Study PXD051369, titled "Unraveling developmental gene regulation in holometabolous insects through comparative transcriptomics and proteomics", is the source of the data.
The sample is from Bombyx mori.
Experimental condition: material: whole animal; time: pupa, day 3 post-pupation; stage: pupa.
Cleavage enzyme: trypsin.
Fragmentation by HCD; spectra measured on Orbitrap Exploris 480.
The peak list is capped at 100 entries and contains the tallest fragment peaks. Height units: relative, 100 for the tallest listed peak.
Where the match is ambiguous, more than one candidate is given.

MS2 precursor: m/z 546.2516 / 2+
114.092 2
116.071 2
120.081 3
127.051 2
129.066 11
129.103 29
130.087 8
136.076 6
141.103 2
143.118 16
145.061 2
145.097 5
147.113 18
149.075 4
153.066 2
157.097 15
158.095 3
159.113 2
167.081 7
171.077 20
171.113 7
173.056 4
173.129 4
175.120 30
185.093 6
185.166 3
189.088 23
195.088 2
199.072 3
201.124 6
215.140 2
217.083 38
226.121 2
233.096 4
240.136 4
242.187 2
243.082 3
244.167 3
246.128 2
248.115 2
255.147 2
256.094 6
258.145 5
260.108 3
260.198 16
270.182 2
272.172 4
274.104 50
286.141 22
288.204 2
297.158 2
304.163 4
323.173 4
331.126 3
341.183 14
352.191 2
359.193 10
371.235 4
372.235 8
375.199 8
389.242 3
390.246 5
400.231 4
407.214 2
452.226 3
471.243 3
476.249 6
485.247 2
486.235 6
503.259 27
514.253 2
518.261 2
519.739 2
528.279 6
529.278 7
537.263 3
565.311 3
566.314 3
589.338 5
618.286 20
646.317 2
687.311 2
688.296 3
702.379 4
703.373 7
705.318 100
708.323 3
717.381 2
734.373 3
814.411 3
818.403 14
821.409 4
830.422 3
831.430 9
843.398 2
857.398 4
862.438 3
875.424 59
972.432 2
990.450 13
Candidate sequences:
  TDGLSDQAER [99%]
Chemical formula: C42H70N14O20; Theoretical neutral mass: 1090.4891 Da; Intensity explained: 58%; Cleavages seen: 9 of 9; Measured neutral mass: 1090.489 Da
Fragment annotation:
GL-CO internal: 143.12
DG-CO internal: 145.06
y1-NH3: 158.10
GL internal: 171.11
DG internal: 173.06
LS-CO internal: 173.13
y1: 175.12
a2: 189.09
b2-H2O: 199.07
LS internal: 201.12
b2: 217.08
GLS-H2O internal: 240.14
b3-H2O: 256.09
GLS internal: 258.15
b3: 274.10
DGL internal: 286.14
y2: 304.16
SDQ internal: 331.13
y3: 375.20
y4-H2O: 485.25
y4-NH3: 486.24
y4: 503.26
y5: 618.29
y6-H2O: 687.31
y6-NH3: 688.30
y6: 705.32
y7: 818.40
y8: 875.42
y9-H2O: 972.43
y9: 990.45